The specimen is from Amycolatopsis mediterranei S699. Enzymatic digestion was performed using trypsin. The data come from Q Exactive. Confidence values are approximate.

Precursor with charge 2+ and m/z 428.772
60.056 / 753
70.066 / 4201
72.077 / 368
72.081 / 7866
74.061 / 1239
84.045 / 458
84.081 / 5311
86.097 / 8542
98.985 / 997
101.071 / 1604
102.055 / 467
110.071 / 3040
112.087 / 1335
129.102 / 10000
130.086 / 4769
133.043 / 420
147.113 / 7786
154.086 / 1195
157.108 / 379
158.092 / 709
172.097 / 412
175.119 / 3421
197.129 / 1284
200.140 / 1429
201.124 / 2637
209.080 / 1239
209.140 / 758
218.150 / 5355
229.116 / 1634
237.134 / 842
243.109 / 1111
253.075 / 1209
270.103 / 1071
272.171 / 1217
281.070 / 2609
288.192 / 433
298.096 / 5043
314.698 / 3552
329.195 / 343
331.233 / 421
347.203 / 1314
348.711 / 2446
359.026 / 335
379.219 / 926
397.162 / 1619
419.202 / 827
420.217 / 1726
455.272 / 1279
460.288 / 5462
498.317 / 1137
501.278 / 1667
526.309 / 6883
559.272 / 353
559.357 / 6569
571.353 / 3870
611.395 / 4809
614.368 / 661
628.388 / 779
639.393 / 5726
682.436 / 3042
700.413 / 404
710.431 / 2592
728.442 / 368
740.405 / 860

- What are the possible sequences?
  {"RVAAGALAK": 0.98}

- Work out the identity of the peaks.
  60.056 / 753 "none"
70.066 / 4201 "none"
72.077 / 368 "none"
72.081 / 7866 "Imm-V"
74.061 / 1239 "none"
84.045 / 458 "none"
84.081 / 5311 "Imm-K-17"
86.097 / 8542 "Imm-L/I"
98.985 / 997 "none"
101.071 / 1604 "none"
102.055 / 467 "none"
110.071 / 3040 "none"
112.087 / 1335 "Imm-R-17"
129.102 / 10000 "y(1)-18"
130.086 / 4769 "y(1)-17"
133.043 / 420 "none"
147.113 / 7786 "y(1)"
154.086 / 1195 "none"
157.108 / 379 "none"
158.092 / 709 "none"
172.097 / 412 "none"
175.119 / 3421 "none"
197.129 / 1284 "none"
200.140 / 1429 "y(2)-18"
201.124 / 2637 "y(2)-17"
209.080 / 1239 "none"
209.140 / 758 "none"
218.150 / 5355 "y(2)"
229.116 / 1634 "none"
237.134 / 842 "none"
243.109 / 1111 "none"
253.075 / 1209 "none"
270.103 / 1071 "none"
272.171 / 1217 "none"
281.070 / 2609 "none"
288.192 / 433 "none"
298.096 / 5043 "none"
314.698 / 3552 "none"
329.195 / 343 "none"
331.233 / 421 "y(3)"
347.203 / 1314 "b(8)-17^2"
348.711 / 2446 "none"
359.026 / 335 "none"
379.219 / 926 "none"
397.162 / 1619 "none"
419.202 / 827 "none"
420.217 / 1726 "none"
455.272 / 1279 "b(5)"
460.288 / 5462 "none"
498.317 / 1137 "a(6)"
501.278 / 1667 "none"
526.309 / 6883 "b(6)"
559.272 / 353 "none"
559.357 / 6569 "none"
571.353 / 3870 "none"
611.395 / 4809 "a(7)"
614.368 / 661 "none"
628.388 / 779 "none"
639.393 / 5726 "b(7)"
682.436 / 3042 "a(8)"
700.413 / 404 "none"
710.431 / 2592 "b(8)"
728.442 / 368 "none"
740.405 / 860 "none"

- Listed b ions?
  b5, b6, b7 and b8.

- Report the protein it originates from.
  Glycerol kinase (glpK, A0A9R0U6E9), residues 57 to 65.

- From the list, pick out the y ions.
  y1, y2 and y3.

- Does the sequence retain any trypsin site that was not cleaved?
  1, located after R1.